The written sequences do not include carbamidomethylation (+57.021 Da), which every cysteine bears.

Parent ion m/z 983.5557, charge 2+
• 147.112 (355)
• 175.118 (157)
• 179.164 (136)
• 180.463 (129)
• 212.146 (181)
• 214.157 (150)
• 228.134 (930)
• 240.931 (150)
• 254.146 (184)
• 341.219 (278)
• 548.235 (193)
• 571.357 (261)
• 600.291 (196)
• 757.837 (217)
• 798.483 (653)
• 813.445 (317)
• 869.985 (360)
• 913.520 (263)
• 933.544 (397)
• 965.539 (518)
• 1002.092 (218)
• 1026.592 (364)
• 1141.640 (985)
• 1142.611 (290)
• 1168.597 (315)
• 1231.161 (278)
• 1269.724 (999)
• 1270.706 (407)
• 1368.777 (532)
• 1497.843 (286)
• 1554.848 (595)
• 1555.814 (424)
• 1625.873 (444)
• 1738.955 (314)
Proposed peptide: VQIAGEVKDLDINPVISR
ID confidence: confident
PTMs: none
Precursor error: +3.7 ppm
Matched intensity: 62%
Bond coverage: 12 of 17
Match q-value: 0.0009
Measured neutral mass: 1965.097 Da
Order not shown by the fragments: V1-Q2, I12-N13, P14-S17
Peak assignments: 175.118 [y1], 571.357 [y5], 798.483 [y7], 913.520 [y8], 1026.592 [y9], 1141.640 [y10], 1269.724 [y11], 1368.777 [y12], 1497.843 [y13], 1554.848 [y14], 1625.873 [y15], 813.445 [y15 2+], 1738.955 [y16], 869.985 [y16 2+], 228.134 [b2], 341.219 [b3]

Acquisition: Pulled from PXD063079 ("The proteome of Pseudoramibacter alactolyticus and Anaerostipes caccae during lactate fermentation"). The study covers Anaerostipes caccae and Pseudoramibacter alactolyticus. Sample details: material: cells; time: mid-exponential phase. Cleavage enzyme: trypsin. Fragmentation by HCD; spectra measured on Q Exactive.